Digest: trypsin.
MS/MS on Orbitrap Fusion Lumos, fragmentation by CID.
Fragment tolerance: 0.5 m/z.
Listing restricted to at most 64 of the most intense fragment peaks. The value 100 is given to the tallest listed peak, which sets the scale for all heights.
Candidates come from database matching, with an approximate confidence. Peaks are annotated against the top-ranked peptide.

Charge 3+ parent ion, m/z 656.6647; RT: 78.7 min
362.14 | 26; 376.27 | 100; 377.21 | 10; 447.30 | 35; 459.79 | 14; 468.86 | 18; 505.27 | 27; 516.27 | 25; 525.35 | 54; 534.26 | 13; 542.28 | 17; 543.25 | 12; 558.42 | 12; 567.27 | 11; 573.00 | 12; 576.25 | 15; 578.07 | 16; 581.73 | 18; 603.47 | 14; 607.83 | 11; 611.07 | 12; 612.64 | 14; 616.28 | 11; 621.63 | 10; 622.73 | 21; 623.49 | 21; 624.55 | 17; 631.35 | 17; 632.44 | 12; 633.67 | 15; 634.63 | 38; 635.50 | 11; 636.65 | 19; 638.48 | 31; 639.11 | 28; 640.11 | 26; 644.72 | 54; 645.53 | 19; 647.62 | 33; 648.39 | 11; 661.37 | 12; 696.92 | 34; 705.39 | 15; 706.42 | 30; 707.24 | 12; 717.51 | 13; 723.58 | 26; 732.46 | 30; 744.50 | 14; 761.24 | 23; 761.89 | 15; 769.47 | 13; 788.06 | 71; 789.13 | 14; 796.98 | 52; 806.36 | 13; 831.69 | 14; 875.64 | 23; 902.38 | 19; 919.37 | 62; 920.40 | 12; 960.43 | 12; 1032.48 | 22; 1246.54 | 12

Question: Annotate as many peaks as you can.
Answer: y1 +K(tmt) 376.27, y2 +A 447.30, y3 +S 534.26, y5 +GD 706.42, y7(2+) +TE 468.86, y8(2+) +L 525.35, y9(2+) +I 581.73, y10(2+) +L 638.48, b7 806.36, b8 +I 919.37, b9 +L 1032.48, b10(2+) +T 567.27, b14(2+) 761.24, b15(2+) +A 796.98, y4-H2O 631.35, b10-H2O(2+) 558.42, b15-H2O(2+) 788.06, y1 13C 377.21, y5 13C 707.24, b8 13C 920.40

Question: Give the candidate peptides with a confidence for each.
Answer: NSTEC(cam)TLILTEGDSAK(tmt)
Est. probability: 0.99